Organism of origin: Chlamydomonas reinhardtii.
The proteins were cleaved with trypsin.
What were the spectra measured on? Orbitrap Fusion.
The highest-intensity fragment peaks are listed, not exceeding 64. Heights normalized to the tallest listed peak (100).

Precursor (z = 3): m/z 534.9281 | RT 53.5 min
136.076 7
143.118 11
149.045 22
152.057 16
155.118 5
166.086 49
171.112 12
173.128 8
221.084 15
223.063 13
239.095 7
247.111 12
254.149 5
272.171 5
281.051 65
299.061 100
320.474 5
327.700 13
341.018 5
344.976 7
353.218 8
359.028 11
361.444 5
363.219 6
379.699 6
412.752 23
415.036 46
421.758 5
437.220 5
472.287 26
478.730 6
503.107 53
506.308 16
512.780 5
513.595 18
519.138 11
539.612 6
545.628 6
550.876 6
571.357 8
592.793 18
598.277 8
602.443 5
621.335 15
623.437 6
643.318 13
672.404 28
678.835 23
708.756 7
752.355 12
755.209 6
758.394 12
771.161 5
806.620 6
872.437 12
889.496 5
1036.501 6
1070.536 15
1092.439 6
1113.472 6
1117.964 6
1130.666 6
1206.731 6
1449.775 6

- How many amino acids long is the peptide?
  Residues: 14.

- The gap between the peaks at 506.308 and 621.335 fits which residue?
  Taking the difference yields 115.027, in agreement with aspartate (D), residue mass 115.027.

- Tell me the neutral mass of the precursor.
  It comes to 1601.762 Da, via (m/z − 1.00728) × 3.

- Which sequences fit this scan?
  VM[+15.9949]ATNPTNHDALFR
Estimated confidence: near certain, 99%

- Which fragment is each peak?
  247.111 = b2+ | 254.149 = b3-CH4SO+ | 379.699 = y6++ | 478.730 = y8-NH3++ | 506.308 = y4+ | 513.595 = p-CH4SO+++ | 592.793 = y10++ | 621.335 = y5+ | 643.318 = y11++ | 678.835 = y12++ | 752.355 = y13++ | 758.394 = y6+ | 872.437 = y7+ | 1070.536 = y9+

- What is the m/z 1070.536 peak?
  mz=1070.536; ion=y9+; description=the last 9 residues (PTNHDALFR), charge 1+

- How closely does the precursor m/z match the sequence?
  Theoretical m/z 534.9280; mass error +0.3 ppm.